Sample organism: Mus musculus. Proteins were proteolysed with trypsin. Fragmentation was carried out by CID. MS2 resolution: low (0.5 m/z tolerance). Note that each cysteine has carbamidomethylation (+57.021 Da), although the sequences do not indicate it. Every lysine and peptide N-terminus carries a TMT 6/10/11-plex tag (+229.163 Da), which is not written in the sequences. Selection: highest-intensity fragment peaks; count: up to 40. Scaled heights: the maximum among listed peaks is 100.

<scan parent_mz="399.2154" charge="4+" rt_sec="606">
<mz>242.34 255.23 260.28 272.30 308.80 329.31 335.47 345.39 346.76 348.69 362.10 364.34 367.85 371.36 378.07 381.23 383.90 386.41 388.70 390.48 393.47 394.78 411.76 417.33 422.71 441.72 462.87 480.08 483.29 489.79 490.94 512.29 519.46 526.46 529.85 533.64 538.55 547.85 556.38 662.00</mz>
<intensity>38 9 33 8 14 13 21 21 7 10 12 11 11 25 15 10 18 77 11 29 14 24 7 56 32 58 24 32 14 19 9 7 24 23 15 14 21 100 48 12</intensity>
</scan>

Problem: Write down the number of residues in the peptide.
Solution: A total of 14 residues.

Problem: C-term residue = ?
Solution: R (arginine).

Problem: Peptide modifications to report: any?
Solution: None to report.

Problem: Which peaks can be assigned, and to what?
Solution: 272.30 y2, 329.31 y3, 386.41 y4, 483.29 y5, 345.39 b1, 308.80 b3 2+, 556.38 b9 2+, 422.71 b11 3+, 662.00 b12 2+, 441.72 b12 3+

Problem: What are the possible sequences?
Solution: DRDRPAGGGPGGPR (confidence 99%)

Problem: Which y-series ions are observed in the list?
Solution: y2, y3, y4 and y5.

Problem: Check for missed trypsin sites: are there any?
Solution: The missed-cleavage count is 1, with no cut after R2.

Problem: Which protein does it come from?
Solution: E3 ubiquitin-protein ligase ZNRF2 (Znrf2, Q71FD5), residues 123 to 136.

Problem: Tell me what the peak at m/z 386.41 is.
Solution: The ion observed at m/z 386.41 is y4. It represents the last 4 residues (GGPR), charge 1+.